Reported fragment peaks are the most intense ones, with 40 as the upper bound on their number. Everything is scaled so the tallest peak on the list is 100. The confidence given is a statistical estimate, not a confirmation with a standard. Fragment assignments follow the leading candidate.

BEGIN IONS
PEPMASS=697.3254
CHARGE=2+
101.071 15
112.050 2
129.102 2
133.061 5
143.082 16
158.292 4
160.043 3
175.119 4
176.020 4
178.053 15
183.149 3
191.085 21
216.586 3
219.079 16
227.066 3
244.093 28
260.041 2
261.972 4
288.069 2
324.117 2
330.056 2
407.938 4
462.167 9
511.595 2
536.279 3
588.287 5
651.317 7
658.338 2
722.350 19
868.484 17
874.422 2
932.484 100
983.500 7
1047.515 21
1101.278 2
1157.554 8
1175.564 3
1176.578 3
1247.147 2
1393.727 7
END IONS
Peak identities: 175.119 (y1 +R) | 536.279 (y4 +M(+15.99)LT) | 651.317 (y5 +D) | 722.350 (y6 +A) | 932.484 (y8 +PI) | 1047.515 (y9 +D) | 1175.564 (y10 +Q) | 588.287 (y10²⁺) | 219.079 (b2 +SM) | 462.167 (b4 +QD) | 868.484 (y8-CH4SO) | 1157.554 (y10-H2O) | 191.085 (a2) | 244.093 (internal QD) | 101.071 (immonium Q)
Proposed peptide: SMQDPIADM(+15.99)LTR
Confidence: near certain
Close rivals: -
Mods: oxidation on M9
Calculated monoisotopic mass: 1392.6377 Da
Precursor mass error: -1.1 ppm
Matched intensity: 73%
Bond coverage: 7 of 11
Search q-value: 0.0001
Precursor neutral mass: 1392.636 Da

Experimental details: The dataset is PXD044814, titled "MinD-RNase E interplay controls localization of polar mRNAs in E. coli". Species of origin: Escherichia coli. The sample: strain: chi1488 (minicell-producing); material: minicells (cell poles); extract: anti-GFP pull-down of MS2-GFP-bound RNA, on-bead tryptic digest. Enzyme used for proteolysis: trypsin. Instrument: Q Exactive Plus. Note that fragments of known charge are reported as if singly charged.